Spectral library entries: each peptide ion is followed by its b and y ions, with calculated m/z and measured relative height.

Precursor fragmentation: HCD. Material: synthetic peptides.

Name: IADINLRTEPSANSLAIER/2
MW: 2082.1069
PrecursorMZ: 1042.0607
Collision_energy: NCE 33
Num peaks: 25
175.119 31 y1
300.155 10 b3
304.162 4 y2
413.239 1 b4
417.246 2 y3
488.283 2 y4
527.282 5 b5
601.367 1 y5
640.366 2 b6
641.344 2 b12²⁺
688.399 4 y6
741.881 6 b14²⁺
796.468 6 b7
798.423 1 b15²⁺
802.442 1 y7
833.942 2 b16²⁺
835.945 2 y15²⁺
892.487 100 y16²⁺
897.515 2 b8
950.000 4 y17²⁺
1026.558 25 b9
1057.564 42 y10
1186.606 7 y11
1281.680 1 b12
1287.654 11 y12

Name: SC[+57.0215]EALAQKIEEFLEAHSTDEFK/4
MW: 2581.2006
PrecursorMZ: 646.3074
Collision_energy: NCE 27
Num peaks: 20
147.113 9 y1
248.070 32 b2
294.181 11 y2
377.113 11 b3
432.198 5 y7²⁺
448.150 10 b4
467.717 7 y8²⁺
561.234 5 b5
630.300 4 b11²⁺
662.314 5 y11²⁺
674.665 16 y17³⁺
712.360 27 y18³⁺
726.330 8 y6
726.836 9 y12²⁺
736.039 41 y19³⁺
779.053 100 y20³⁺
791.357 16 y13²⁺
832.397 6 y21³⁺
847.899 6 y14²⁺
911.947 7 y15²⁺

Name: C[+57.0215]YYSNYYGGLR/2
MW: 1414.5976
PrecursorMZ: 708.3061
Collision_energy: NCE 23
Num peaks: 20
175.119 5 y1
288.203 2 y2
324.101 62 b2
345.224 4 y3
402.246 21 y4
487.165 32 b3
546.759 4 y9²⁺
565.309 31 y5
574.197 6 b4
628.291 3 y10²⁺
688.240 4 b5
728.373 22 y6
842.416 23 y7
851.303 6 b6
929.448 72 y8
1014.366 3 b7
1092.511 100 y9
1128.409 1 b9
1241.493 1 b10
1255.574 5 y10

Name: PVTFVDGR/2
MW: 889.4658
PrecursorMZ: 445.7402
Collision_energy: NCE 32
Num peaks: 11
175.119 4 y1
197.128 25 b2
232.140 58 y2
298.176 8 b3
347.167 8 y3
347.680 1 y6²⁺
445.245 1 b4
446.236 13 y4
593.304 20 y5
694.352 100 y6
793.420 26 y7

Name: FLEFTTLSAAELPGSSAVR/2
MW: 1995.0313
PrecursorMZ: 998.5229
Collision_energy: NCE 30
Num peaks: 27
175.119 6 y1
261.160 19 b2
274.187 2 y2
345.224 2 y3
390.202 23 b3
432.257 4 y4
519.289 2 y5
537.271 8 b4
576.310 4 y6
638.318 4 b5
673.363 100 y7
739.366 4 b6
786.447 33 y8
852.450 2 b7
915.489 33 y9
939.482 2 b8
986.527 49 y10
1010.519 1 b9
1057.564 39 y11
1081.556 2 b10
1144.596 83 y12
1210.599 1 b11
1257.680 24 y13
1358.727 20 y14
1459.775 13 y15
1606.844 4 y16
1735.886 1 y17

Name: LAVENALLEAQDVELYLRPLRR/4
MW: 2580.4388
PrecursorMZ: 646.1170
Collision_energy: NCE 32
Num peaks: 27
175.119 35 y1
185.128 64 b2
271.182 5 y4²⁺
284.197 9 b3
413.239 5 b4
487.306 6 y7²⁺
527.282 12 b5
543.646 4 y13³⁺
543.848 14 y8²⁺
598.320 19 b6
608.370 25 y9²⁺
624.355 14 y15³⁺
657.904 46 y10²⁺
662.049 6 y16³⁺
711.404 19 b7
715.417 60 y11²⁺
766.757 6 y19³⁺
779.447 51 y12²⁺
799.780 6 y20³⁺
814.965 90 y13²⁺
823.459 5 y21³⁺
879.487 100 y14²⁺
936.029 91 y15²⁺
953.530 6 b9
992.571 37 y16²⁺
1028.089 11 y17²⁺
1085.111 10 y18²⁺

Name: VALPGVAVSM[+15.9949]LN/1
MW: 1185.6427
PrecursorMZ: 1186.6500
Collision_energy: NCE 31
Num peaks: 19
133.061 3 y1
171.113 16 b2
246.145 16 y2
284.197 15 b3
381.250 5 b4
393.180 17 y3
438.271 44 b5
480.212 29 y4
537.340 61 b6
579.281 11 y5
608.377 83 b7
650.318 15 y6
707.445 39 b8
749.386 4 y7
794.477 11 b9
903.460 100 y9
941.512 13 b10
1016.544 13 y10
1054.597 2 b11

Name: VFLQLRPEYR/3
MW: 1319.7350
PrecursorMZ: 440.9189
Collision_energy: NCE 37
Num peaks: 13
175.119 47 y1
247.144 13 b2
282.642 8 y4²⁺
338.182 100 y2
360.693 5 y5²⁺
417.235 14 y6²⁺
467.225 3 y3
481.264 25 y7²⁺
537.806 100 y8²⁺
564.278 61 y4
611.341 73 y9²⁺
720.379 1 y5
833.463 2 y6

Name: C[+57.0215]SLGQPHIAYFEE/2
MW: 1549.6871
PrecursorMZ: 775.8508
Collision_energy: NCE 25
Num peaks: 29
148.060 21 y1
248.070 53 b2
277.103 29 y2
361.154 41 b3
418.175 15 b4
424.171 36 y3
447.219 2 b8²⁺
482.737 9 b9²⁺
546.234 39 b5
564.269 26 b10²⁺
587.235 14 y4
637.803 27 b11²⁺
652.320 4 y11²⁺
658.272 9 y5
695.836 2 y12²⁺
702.324 73 b12²⁺
771.356 3 y6
780.346 11 b7
893.430 28 b8
908.415 7 y7
964.467 46 b9
1005.468 100 y8
1127.530 73 b10
1133.526 10 y9
1190.548 73 y10
1274.599 67 b11
1303.632 34 y11
1390.664 4 y12
1403.641 14 b12